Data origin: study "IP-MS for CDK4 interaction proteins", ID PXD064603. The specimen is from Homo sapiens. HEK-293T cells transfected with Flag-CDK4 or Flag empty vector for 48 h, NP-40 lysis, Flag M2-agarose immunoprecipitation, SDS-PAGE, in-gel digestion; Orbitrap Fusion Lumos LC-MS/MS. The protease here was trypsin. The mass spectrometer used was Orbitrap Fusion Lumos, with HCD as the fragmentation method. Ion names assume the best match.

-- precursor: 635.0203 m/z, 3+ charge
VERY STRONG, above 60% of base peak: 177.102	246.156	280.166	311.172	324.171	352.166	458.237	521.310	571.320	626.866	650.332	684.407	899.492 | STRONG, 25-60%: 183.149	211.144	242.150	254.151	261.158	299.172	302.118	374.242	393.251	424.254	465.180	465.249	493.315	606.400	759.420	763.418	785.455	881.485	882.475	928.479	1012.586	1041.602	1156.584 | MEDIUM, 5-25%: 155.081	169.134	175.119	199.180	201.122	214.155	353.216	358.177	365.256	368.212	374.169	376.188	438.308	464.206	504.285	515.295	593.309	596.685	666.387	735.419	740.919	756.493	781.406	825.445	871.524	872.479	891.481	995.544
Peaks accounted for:
  175.119 y1
  246.156 y2
  458.237 y4
  571.320 y5
  684.407 y6
  785.455 y7
  899.492 y8
  1012.586 y9
  352.166 b2
  465.249 b3
  593.309 b4
  650.332 b5
  763.418 b6
  891.481 b7
  666.387 y6-H2O
  881.485 y8-H2O
  882.475 y8-NH3
  995.544 y9-NH3
  177.102 a1
  324.171 a2
  735.419 a6
  183.149 LP-CO internal
  211.144 LP internal
  214.155 LQ-CO internal
  242.150 LQ internal
  261.158 FL internal
  299.172 LQG internal
First choice: [Carbamidomethyl]-FFLQGIQLNTILPDAR (70%); or something unlisted (30%)